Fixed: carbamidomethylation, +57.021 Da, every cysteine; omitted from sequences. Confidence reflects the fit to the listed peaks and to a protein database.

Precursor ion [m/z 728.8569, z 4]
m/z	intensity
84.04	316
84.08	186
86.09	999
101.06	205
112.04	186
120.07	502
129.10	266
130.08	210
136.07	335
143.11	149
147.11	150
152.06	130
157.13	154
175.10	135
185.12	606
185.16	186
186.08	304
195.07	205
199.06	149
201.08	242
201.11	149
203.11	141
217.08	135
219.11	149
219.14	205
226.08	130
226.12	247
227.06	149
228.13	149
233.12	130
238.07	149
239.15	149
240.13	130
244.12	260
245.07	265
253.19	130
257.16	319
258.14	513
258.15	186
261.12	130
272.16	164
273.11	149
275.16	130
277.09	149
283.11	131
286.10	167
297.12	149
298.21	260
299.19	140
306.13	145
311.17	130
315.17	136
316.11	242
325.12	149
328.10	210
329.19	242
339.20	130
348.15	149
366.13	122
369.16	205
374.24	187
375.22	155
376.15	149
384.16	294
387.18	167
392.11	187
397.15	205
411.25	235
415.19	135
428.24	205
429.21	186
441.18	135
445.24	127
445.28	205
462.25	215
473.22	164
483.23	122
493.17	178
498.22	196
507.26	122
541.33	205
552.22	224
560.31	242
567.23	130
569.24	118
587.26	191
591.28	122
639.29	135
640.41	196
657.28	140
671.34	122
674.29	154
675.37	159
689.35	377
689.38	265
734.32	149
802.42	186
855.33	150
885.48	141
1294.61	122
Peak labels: y(1)-NH3 at 130.08, b(3) at 298.21, y(3) at 374.24, y(4)-NH3 at 428.24, y(4) at 445.28, b(6) at 541.33, y(5) at 560.31, y(11)-NH3^2+ at 639.29, b(7) at 640.41, y(6)-H2O at 671.34, y(6) at 689.35, y(7) at 802.42, y(8)-CH4SO at 885.48, y(11) at 1294.61
Suggested sequence: LALVSGVFAESGQNASSTDEM[+15.9949]LEDAVQK (90%)
Modified residues: oxidation on M21 | Calculated mass: 2911.3757 Da | Explained intensity: 14% | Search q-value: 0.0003 | Protein's organism: Bacillus subtilis

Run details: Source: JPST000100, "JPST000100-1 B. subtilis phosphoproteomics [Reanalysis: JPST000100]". Taxonomy: Bacillus subtilis. Sample conditions: extract: phosphopeptide enrichment. Proteins were cut into peptides with trypsin. These spectra were measured on TripleTOF 5600.